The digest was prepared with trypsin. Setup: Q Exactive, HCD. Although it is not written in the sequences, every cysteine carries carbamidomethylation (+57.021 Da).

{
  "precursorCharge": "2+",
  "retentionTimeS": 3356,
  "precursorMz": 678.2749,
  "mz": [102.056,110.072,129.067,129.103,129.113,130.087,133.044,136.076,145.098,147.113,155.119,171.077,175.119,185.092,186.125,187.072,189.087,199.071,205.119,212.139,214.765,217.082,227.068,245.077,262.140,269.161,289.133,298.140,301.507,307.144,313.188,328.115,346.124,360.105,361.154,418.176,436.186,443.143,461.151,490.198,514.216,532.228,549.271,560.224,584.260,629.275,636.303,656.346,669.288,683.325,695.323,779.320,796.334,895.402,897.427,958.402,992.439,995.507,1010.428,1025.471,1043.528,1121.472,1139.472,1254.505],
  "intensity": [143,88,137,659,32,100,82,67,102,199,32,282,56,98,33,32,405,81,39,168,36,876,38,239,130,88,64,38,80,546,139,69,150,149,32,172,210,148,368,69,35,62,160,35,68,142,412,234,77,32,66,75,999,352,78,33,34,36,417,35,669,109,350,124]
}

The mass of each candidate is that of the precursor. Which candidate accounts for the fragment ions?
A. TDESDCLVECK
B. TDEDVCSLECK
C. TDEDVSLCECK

(B)

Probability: 0.99
Peaks accounted for:
102.056	imm(E)
129.103	y1-18
130.087	y1-17
133.044	imm(C(cam))
147.113	y1
189.087	a2
199.071	b2-18
217.082	b2
227.068	internal-DE-18
245.077	internal-DE
289.133	y2-18
307.144	y2
328.115	b3-18
346.124	b3
360.105	internal-DED
361.154	internal-CSL
418.176	y3-18
436.186	y3
443.143	b4-18
461.151	b4
490.198	internal-CSLE
532.228	a5
549.271	y4
560.224	b5
636.303	y5
796.334	y6
895.402	y7
1010.428	y8
1139.472	y9
1254.505	y10